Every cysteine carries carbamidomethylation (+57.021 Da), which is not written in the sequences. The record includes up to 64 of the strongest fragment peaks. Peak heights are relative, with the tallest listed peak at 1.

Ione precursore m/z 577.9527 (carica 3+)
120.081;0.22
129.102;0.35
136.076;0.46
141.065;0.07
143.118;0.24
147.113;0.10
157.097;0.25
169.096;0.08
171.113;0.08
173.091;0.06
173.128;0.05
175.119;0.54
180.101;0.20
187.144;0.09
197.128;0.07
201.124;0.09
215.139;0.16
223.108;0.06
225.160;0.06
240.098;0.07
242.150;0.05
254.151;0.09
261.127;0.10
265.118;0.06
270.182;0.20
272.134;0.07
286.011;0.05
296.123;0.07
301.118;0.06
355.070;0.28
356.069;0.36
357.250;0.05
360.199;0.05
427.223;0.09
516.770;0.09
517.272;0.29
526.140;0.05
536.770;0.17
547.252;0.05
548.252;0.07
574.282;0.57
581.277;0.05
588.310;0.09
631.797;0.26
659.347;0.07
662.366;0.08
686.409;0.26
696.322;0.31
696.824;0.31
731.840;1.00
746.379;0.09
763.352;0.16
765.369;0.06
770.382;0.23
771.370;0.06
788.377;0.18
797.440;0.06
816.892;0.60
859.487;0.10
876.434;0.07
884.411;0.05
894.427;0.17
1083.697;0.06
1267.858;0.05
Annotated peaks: 175.119 -> y1; 548.252 -> y4; 763.352 -> y7; 876.434 -> y8; 516.770 -> y9++; 574.282 -> y10++; 631.797 -> y11++; 696.322 -> y12++; 731.840 -> y13++; 788.377 -> y14++; 816.892 -> y15++; 157.097 -> b2; 270.182 -> b3; 272.134 -> y2-NH3; 129.102 -> a2; 143.118 -> GI-CO internal; 171.113 -> GI internal; 242.150 -> GIA internal; 696.824 -> y12++ isotope
Putative IDs: {"VGIAEDDRLGGTCVNR": "99%"}
PTMs: only the fixed ones | Molecular formula: C69H118N24O26S | Share of listed intensity explained: 51% | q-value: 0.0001 | Precursor neutral mass: 1730.836 Da | Order taken from the database: G10-T12, C13-N15

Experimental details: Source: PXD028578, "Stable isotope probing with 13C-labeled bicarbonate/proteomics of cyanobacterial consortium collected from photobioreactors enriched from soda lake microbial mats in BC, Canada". Cell pellets lysed in SDT buffer with bead beating and heating; FASP tryptic digestion; nanoLC on 50 cm PepMap C18 column, 260 min gradient, Q Exactive Plus Orbitrap; 13C/12C of peptides by Calis-p. Proteins were subjected to digestion with trypsin. Spectra were acquired by HCD fragmentation.